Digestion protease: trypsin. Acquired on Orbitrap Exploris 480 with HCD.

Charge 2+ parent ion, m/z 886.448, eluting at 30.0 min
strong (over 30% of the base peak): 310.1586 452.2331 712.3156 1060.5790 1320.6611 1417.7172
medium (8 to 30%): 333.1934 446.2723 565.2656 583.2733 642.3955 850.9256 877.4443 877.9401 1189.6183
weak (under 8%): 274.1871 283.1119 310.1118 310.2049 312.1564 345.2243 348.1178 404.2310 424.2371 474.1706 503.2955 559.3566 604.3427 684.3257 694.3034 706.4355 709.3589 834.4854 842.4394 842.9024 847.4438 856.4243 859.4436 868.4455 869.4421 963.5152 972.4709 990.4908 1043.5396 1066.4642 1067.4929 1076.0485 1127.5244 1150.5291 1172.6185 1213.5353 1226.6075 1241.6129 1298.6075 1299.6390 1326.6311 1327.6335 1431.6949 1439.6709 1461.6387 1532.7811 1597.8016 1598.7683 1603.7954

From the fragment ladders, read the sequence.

Since the precursor at m/z 886.448 has charge 2+, its neutral mass is 1770.881 Da.

y ladder, read from the C-terminal end, beginning with water plus a proton (19.018):
y2 274.1871: +255.1693 = possibly R + V (order not shown)
y3 345.2243: +71.0372 = A
y4 446.2723: +101.0480 = T
y5 559.3566: +113.0843 = L/I
y7 834.4854: +275.1288 = possibly F + Q, or K + M(+15.99) (order not shown)
y8 963.5152: +129.0298 = E
y9 1060.5790: +97.0638 = P
y10 1189.6183: +129.0393 = E
y11 1320.6611: +131.0428 = M
y12 1417.7172: +97.0561 = P
Subtracting the last y ion from MH+: 354.17 = K(+226.08)

Beginning at a proton (1.007), read the b ions from the N-terminus:
b 452.2331: +451.2258 = a gap, left open
b 583.2733: +131.0402 = M
b 712.3156: +129.0423 = E
b 1066.4642: +354.1486 = a gap, left open
b 1213.5353: +147.0711 = F
b 1326.6311: +113.0958 = L/I

Joining the ladders at b 1066.4642 and y 834.4854: 128.05 = Q

Sequence with mass gaps: K(bio)PMEPEQFLTA(255.1693 Da). I and L are not distinguished.

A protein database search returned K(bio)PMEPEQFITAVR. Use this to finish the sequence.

The gap of 255.1693 is VR, calculated 255.170.
The whole peptide comes to 1770.880 Da, against 1770.881 measured.

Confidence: probable, 90%
Explained peaks:
y2	274.1871
y3	345.2243
a2	424.2371
y4	446.2723
b2	452.2331
y5	559.3566
b3-H2O	565.2656
b3	583.2733
a4	684.3257
b4-H2O	694.3034
y12 2+	709.3589
b4	712.3156
y7	834.4854
prec-H2O 2+	877.4443
prec-NH3 2+	877.9401
y8	963.5152
y9	1060.5790
b7	1066.4642
y10	1189.6183
b8	1213.5353
y11	1320.6611
b9	1326.6311
b9 isotope	1327.6335
y12	1417.7172